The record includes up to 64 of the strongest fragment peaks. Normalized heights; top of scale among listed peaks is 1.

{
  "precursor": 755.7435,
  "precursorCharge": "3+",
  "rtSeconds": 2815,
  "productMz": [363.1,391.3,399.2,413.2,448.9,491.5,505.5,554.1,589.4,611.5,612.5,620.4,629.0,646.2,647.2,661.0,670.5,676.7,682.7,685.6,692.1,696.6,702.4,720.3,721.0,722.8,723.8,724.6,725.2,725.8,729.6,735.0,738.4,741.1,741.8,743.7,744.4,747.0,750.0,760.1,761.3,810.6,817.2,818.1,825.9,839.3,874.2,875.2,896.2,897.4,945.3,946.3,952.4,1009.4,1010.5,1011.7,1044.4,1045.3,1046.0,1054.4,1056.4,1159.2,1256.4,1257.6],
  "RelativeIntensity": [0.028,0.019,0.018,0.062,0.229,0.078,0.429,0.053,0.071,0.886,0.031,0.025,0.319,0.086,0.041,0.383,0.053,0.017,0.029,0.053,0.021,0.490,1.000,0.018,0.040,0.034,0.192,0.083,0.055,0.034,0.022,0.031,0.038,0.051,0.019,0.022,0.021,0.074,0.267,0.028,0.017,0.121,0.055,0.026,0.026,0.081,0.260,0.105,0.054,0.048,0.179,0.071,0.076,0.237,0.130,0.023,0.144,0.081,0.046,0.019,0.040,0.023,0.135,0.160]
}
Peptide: (tmt)-RPQTLALPDVAGGNGPETSR
Conf.: secure
PTMs: a TMT 6/10/11-plex tag on the N-terminus
Mass error: +0.5 ppm
Matched intensity: 65%
Backbone bonds with an ion: 11 of 19
Source protein: Proton-associated sugar transporter A (Slc45a1, Q8BIV7)
Position in protein: 456-475
Taxon: Mus musculus
Neutral mass: 2264.209 Da
Order not fixed by the main ion series: R1-L5, P8-D9, P16-E17, T18-R20
Explained peaks: 363.1: y3 | 646.2: y6 | 760.1: y7 | 817.2: y8 | 874.2: y9 | 945.3: y10 | 1044.4: y11 | 1256.4: y13 | 629.0: y13(2+) | 721.0: y15(2+) | 413.2: b5(2+) | 448.9: b6(2+) | 1009.4: b7 | 505.5: b7(2+) | 611.5: b9(2+) | 661.0: b10(2+) | 696.6: b11(2+) | 810.6: b14(2+) | 839.3: b15(2+) | 750.0: parent-18(3+) | 647.2: y6 iso1 | 761.3: y7 iso1 | 818.1: y8 iso1 | 875.2: y9 iso1 | 946.3: y10 iso1 | 1010.5: b7 iso1 | 1045.3: y11 iso1

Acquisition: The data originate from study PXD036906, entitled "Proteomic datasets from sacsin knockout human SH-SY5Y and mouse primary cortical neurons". The sample derives from Mus musculus. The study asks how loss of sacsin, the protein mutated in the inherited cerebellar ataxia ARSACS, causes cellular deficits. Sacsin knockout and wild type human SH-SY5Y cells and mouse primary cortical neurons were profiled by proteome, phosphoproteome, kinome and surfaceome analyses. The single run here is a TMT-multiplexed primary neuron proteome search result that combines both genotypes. The proteins were cleaved with trypsin. Acquired with CID fragmentation. Fragment m/z values are accurate only to about 0.5.